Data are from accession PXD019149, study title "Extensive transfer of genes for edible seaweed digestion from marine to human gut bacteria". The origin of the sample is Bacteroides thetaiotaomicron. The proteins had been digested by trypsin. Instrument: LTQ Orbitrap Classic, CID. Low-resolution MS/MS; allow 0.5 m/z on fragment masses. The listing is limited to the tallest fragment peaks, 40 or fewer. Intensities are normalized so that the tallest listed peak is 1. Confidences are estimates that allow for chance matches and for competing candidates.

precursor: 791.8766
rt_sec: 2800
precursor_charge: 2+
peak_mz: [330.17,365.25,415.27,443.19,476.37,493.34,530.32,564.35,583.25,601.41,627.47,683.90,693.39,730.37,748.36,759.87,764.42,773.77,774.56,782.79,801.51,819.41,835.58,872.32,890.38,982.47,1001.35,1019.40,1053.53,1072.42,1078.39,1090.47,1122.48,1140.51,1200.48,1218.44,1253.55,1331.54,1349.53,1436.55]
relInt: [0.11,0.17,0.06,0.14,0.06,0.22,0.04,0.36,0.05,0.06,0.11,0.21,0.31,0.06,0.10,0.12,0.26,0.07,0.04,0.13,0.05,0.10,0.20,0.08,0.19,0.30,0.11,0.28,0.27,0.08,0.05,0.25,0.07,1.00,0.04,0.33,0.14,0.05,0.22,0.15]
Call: SELISAM[+15.9949]AAEAQMSK - 99%
Modifications: oxidation on M7; Elemental formula: C64H111N17O25S2; Explained intensity: 96%; Bond coverage: 13 of 14; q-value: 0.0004; Source protein: DNA-binding protein HU-beta (hupB, A0A0P0EZV0); Taxon: Bacteroides thetaiotaomicron; Measured neutral mass: 1581.739 Da
Peak labels: b3 330.17, y3 365.25, a4 415.27, b4 443.19, y4-NH3 476.37, y4 493.34, b5 530.32, y5 564.35, b6-H2O 583.25, b6 601.41, y12^2+ 627.47, y13^2+ 683.90, y6 693.39, b7-H2O 730.37, b7 748.36, y7 764.42, p-H2O^2+ 782.79, b8-H2O 801.51, b8 819.41, y8 835.58, b9-H2O 872.32, b9 890.38, y9 982.47, b10-H2O 1001.35, b10 1019.40, y10 1053.53, b11-H2O 1072.42, b11 1090.47, y11-H2O 1122.48, y11 1140.51, b12-H2O 1200.48, b12 1218.44, y12 1253.55, b13-H2O 1331.54, b13 1349.53, b14 1436.55